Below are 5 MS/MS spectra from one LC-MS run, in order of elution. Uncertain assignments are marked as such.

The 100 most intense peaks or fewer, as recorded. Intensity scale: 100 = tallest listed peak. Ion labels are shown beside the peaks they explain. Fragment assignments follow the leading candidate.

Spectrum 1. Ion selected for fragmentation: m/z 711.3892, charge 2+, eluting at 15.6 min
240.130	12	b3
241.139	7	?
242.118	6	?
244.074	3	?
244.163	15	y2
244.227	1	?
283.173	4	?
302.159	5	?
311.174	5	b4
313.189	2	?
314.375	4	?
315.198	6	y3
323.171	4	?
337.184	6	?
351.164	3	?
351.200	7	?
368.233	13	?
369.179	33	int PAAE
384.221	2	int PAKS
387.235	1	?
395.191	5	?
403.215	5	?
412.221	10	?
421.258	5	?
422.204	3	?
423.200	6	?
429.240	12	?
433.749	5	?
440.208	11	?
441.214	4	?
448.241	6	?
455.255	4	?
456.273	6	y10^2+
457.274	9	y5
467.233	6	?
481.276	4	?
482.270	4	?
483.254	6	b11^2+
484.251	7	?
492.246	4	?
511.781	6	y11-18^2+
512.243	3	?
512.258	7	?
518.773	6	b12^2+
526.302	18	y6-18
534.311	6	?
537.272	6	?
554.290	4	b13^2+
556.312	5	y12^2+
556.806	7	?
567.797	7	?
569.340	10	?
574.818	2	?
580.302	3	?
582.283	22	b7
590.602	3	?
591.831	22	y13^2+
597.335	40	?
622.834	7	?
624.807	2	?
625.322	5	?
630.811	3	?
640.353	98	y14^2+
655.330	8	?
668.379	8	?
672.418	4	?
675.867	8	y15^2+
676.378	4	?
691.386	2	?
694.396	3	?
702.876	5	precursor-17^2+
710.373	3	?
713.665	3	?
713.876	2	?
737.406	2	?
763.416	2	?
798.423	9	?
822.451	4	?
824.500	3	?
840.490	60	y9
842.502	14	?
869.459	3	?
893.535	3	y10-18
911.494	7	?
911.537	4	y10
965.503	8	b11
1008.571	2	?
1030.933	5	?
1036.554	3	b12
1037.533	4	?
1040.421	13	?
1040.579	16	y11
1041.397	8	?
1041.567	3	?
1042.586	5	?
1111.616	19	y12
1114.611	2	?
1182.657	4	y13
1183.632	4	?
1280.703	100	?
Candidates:
- AAPAAEAPAKSAAAPK (confidence 99%)
Matched intensity: 44%
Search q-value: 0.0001
Precursor neutral mass: 1420.764 Da

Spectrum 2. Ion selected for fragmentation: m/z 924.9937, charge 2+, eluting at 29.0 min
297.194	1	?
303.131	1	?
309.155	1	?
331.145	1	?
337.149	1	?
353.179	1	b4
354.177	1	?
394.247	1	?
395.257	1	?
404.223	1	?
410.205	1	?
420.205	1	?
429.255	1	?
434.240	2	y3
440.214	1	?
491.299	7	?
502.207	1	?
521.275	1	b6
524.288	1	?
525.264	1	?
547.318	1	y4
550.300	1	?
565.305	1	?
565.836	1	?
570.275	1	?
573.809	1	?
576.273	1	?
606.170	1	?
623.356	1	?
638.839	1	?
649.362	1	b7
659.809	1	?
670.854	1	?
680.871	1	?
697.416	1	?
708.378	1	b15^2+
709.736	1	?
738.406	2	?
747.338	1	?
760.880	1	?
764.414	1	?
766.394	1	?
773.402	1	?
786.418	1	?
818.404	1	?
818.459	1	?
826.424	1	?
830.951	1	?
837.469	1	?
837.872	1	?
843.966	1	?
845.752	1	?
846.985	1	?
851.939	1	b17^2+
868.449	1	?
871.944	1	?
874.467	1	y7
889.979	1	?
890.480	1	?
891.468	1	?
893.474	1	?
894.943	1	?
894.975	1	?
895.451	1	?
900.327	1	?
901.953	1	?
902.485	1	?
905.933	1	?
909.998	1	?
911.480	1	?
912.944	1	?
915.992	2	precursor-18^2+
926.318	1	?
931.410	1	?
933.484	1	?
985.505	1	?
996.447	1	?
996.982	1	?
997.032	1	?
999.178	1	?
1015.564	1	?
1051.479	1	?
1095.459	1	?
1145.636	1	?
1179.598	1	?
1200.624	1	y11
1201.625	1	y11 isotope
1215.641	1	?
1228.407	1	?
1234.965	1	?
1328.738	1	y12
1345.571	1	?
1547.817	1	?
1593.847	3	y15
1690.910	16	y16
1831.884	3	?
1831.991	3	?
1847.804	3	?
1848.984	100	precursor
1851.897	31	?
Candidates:
- ASPPPAKPASAPTEITWK (confidence 60%)
Precursor neutral mass: 1847.973 Da

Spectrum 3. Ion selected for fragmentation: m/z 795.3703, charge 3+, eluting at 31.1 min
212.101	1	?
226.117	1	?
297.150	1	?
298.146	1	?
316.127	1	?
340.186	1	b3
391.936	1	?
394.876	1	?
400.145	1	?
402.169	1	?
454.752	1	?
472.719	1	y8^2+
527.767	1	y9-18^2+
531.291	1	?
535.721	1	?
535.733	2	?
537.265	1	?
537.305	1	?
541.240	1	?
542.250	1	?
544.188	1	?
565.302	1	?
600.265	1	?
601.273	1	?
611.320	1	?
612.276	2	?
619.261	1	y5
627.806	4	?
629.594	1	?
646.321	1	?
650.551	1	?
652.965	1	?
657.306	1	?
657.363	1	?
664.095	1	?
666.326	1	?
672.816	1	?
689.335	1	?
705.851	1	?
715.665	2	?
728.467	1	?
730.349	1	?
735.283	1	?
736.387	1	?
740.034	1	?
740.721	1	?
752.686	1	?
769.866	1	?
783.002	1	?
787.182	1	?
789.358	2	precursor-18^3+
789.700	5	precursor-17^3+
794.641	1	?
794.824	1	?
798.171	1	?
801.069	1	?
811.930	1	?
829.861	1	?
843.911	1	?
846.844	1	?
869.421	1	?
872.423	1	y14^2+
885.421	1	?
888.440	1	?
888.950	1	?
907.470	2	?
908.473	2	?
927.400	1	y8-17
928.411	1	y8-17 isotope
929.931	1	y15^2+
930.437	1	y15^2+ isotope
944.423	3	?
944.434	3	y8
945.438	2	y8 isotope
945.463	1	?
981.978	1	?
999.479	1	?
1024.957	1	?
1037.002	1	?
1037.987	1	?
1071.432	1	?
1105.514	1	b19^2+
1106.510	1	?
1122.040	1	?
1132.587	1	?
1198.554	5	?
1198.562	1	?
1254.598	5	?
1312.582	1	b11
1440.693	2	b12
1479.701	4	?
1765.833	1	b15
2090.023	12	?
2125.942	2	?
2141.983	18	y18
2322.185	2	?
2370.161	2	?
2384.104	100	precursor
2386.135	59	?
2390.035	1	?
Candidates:
- ELPGEDREAWEKPLDEEGER (confidence 60%)
Precursor neutral mass: 2383.089 Da

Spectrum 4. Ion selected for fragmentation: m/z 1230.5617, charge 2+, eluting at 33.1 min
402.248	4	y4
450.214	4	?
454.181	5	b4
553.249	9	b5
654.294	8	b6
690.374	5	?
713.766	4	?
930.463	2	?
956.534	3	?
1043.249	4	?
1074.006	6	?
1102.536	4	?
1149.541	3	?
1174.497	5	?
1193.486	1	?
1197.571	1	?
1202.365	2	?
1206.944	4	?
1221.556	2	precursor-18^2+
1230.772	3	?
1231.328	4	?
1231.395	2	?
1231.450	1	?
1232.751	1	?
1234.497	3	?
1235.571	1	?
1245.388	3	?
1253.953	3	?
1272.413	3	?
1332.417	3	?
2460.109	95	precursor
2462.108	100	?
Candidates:
- MNAHVTPDSVTADSDETWTVAGR (confidence 60%)
Precursor neutral mass: 2459.109 Da

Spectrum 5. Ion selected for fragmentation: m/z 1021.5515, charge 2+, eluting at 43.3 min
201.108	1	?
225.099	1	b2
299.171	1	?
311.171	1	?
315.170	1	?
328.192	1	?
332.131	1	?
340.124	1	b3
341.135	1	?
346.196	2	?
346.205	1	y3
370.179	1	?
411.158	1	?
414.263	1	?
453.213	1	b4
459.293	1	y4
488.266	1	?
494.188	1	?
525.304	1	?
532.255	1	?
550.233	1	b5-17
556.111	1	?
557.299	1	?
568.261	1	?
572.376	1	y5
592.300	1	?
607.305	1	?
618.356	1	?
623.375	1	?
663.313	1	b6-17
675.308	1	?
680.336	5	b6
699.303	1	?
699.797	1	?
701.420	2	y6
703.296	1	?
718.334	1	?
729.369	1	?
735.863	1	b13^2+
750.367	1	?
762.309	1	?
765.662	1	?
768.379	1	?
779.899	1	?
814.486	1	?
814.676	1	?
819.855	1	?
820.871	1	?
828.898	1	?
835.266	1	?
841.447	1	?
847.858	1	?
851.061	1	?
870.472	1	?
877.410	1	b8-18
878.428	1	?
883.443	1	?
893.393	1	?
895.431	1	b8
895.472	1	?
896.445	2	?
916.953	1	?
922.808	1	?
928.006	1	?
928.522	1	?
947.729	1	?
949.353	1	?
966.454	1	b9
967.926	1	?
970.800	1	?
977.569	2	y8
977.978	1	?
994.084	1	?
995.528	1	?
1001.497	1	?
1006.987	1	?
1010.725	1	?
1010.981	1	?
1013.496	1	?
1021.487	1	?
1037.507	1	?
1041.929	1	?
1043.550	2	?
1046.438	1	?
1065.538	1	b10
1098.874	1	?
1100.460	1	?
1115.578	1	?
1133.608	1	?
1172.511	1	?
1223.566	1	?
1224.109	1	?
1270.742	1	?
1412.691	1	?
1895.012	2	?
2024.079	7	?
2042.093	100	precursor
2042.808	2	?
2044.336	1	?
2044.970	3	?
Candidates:
- SHDLNLSQAVYLEIIQAK (confidence 90%)
Matched intensity: 62%
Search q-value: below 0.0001
Precursor neutral mass: 2041.088 Da

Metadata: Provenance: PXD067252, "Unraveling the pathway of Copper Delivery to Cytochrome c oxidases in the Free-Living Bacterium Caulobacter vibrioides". Sampled organism(s): Caulobacter vibrioides NA1000. Sample details: strain: NA1000; material: whole cells. Digestion: trypsin. MS/MS acquired on timsTOF Pro.